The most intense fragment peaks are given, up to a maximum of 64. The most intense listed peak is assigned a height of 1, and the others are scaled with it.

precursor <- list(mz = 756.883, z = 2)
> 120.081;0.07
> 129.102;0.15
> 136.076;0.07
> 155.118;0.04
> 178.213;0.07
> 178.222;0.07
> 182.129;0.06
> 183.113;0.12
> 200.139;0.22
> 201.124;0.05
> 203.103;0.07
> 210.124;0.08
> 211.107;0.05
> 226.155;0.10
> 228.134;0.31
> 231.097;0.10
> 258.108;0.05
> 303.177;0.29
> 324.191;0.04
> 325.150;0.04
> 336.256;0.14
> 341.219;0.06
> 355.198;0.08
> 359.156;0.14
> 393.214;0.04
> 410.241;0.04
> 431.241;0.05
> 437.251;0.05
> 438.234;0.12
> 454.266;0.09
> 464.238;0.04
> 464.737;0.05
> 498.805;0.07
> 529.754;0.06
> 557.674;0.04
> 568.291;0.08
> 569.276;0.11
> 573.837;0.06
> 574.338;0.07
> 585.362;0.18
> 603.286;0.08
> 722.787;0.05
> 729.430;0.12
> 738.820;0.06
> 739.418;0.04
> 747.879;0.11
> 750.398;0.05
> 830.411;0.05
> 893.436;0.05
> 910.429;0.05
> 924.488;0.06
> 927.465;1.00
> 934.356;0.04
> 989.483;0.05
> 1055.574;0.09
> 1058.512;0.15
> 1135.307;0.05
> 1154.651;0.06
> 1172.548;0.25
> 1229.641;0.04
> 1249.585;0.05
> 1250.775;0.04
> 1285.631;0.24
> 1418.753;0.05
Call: QVLNMPNLNADQR, probability 0.99
Explained intensity: 54%
Cleavages seen: 7 of 12
Source protein: Immunoglobulin G-binding protein A (spa, P38507)
Location: 49-61
Taxon: Staphylococcus aureus
Fragment assignments: 200.139 a2, 210.124 b2-H2O, 211.107 b2-NH3, 228.134 b2, 303.177 y2, 324.191 b3-NH3, 341.219 b3, 437.251 b4-H2O, 438.234 b4-NH3, 464.238 y8^2, 464.737 y8^2 M+1, 529.754 y9^2, 568.291 b5-H2O, 569.276 b5-NH3, 603.286 y5, 747.879 precursor-H2O^2, 830.411 y7, 910.429 y8-NH3, 927.465 y8, 1058.512 y9, 1172.548 y10, 1285.631 y11

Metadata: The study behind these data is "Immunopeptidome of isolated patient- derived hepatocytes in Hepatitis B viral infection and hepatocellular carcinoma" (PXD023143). The origin of the sample is Homo sapiens. The sample: extract: HLA-I bound peptides (immunoprecipitation). The experiment did not involve protease digestion of the sample. The spectra come from Orbitrap Fusion Lumos, and fragmentation was by HCD.